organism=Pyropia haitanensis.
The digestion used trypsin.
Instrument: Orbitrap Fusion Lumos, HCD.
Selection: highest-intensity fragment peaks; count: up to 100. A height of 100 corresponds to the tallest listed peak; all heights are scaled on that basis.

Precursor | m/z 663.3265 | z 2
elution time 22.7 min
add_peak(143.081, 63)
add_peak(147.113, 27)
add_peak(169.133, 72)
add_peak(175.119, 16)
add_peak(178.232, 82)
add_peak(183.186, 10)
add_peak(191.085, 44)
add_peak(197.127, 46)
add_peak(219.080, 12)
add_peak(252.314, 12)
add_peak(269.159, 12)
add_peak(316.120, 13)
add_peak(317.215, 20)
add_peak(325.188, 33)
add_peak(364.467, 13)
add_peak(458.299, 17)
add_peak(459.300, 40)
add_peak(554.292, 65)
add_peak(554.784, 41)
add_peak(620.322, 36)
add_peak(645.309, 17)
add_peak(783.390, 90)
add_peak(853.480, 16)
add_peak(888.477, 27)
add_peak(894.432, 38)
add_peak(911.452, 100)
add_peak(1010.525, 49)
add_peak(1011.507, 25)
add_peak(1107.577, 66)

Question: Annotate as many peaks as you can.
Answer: [(147.113, "y1"), (169.133, "internal-PV-CO"), (191.085, "a2"), (197.127, "internal-PV"), (219.080, "b2"), (317.215, "y3"), (325.188, "internal-PVQ"), (554.292, "y10^2+"), (620.322, "y6"), (783.390, "y7"), (894.432, "y8-NH3"), (911.452, "y8"), (1010.525, "y9"), (1107.577, "y10")]

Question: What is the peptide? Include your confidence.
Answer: SMPVQYSSEGIK
P(correct): 0.99

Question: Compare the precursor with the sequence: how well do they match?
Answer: Theory gives m/z 663.3239; the error is then +3.9 ppm.